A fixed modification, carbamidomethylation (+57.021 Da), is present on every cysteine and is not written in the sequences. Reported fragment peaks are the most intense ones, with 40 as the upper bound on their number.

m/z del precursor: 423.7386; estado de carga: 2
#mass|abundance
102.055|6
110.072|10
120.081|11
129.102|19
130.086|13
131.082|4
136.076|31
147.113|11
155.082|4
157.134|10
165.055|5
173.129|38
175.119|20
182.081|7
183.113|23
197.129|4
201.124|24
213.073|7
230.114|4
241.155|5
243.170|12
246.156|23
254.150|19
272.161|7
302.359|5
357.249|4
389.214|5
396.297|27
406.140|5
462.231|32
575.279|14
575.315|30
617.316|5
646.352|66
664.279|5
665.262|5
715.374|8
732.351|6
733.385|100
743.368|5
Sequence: ISALSQ(+0.98)AR
Certainty: secure
Modifications: deamidation on Q6
Calculated mass: 845.4607 Da
Explained intensity: 61%
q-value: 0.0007
Assignments:
- 173.129: a2
- 175.119: y1
- 183.113: b2-H2O
- 201.124: b2
- 246.156: y2
- 254.150: b3-H2O
- 272.161: b3
- 462.231: y4
- 575.315: y5
- 646.352: y6
- 715.374: y7-H2O
- 733.385: y7

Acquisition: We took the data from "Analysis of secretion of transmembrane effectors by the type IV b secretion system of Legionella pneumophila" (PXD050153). Derived from Legionella pneumophila. The proteins underwent trypsin digestion. MS instrument: Q Exactive | fragmentation: HCD.